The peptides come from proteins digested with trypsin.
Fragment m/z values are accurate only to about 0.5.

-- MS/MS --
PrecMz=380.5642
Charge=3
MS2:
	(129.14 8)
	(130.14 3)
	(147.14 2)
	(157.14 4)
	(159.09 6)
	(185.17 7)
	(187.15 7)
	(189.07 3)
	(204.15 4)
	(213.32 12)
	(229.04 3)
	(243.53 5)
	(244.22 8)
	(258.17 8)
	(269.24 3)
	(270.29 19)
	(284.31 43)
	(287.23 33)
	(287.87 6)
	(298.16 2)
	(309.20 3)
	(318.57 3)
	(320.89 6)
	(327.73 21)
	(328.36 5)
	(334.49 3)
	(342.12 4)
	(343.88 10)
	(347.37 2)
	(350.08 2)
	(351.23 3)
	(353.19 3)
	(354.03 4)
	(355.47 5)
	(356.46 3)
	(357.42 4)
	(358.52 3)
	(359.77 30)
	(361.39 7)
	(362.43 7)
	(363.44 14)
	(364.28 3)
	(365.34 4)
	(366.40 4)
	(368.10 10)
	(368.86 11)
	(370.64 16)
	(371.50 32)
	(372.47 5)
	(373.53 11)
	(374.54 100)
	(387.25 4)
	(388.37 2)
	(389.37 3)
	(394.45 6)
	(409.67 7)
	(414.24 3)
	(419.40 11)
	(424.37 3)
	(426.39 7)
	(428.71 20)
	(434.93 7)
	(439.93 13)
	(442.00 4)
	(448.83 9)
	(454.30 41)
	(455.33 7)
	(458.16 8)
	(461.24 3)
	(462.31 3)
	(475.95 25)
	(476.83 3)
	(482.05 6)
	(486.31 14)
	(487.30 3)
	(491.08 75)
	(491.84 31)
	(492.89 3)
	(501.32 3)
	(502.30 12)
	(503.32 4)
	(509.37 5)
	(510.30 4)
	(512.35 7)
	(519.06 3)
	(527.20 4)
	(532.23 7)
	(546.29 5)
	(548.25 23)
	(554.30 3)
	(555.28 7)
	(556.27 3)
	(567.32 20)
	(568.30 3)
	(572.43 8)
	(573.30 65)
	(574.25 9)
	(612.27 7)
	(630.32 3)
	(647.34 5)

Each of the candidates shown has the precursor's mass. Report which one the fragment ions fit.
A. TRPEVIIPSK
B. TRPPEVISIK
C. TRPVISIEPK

C, sequence TRPVISIEPK. Looking at matched b and y ions, we get 6 for A, 7 for B and 18 for C.

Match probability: 99%
Fragment matches: 129.14 -> y1-H2O | 147.14 -> y1 | 244.22 -> y2 | 258.17 -> b2 | 284.31 -> b5²⁺ | 287.23 -> y5²⁺ | 327.73 -> b6²⁺ | 343.88 -> y6²⁺ | 374.54 -> p-H2O³⁺ | 439.93 -> b8-H2O²⁺ | 448.83 -> b8²⁺ | 454.30 -> b4 | 455.33 -> b4 13C | 486.31 -> y4 | 487.30 -> y4 13C | 567.32 -> b5 | 568.30 -> b5 13C | 573.30 -> y5 | 574.25 -> y5 13C